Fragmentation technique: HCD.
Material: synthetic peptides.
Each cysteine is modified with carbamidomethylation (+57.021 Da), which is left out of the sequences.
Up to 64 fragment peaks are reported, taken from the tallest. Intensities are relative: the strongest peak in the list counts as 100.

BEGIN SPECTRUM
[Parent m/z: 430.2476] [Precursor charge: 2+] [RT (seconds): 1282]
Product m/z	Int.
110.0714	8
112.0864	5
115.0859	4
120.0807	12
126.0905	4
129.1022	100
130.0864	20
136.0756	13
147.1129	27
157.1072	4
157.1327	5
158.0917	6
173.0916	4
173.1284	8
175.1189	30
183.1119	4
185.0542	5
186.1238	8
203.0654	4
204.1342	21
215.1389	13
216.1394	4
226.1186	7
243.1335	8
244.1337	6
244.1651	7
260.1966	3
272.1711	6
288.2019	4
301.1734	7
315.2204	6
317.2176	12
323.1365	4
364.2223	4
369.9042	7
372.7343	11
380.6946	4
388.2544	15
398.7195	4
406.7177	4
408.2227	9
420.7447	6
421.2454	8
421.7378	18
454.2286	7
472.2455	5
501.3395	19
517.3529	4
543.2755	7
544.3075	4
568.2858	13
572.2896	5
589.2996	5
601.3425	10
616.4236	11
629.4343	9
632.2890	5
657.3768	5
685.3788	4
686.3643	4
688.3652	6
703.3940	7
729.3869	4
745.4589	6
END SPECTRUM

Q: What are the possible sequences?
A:
#1 DDKLALGK, 0.99

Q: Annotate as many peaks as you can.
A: y1-H2O+ (129.10) | y1-NH3+ (130.09) | y1+ (147.11) | y2-H2O+ (186.12) | a2+ (203.07) | y2+ (204.13) | y6++ (315.22) | y3+ (317.22) | y7-NH3++ (364.22) | y7++ (372.73) | y4+ (388.25) | p-H2O++ (421.25) | p-NH3++ (421.74) | b4-H2O+ (454.23) | y5+ (501.34) | b5+ (543.28) | y6+ (629.43)

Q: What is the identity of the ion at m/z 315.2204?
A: m/z 315.2204 is due to y6++, that is, the last 6 residues (KLALGK), charge 2+.

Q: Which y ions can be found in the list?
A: y1, y2, y3, y4, y5, y6 and y7.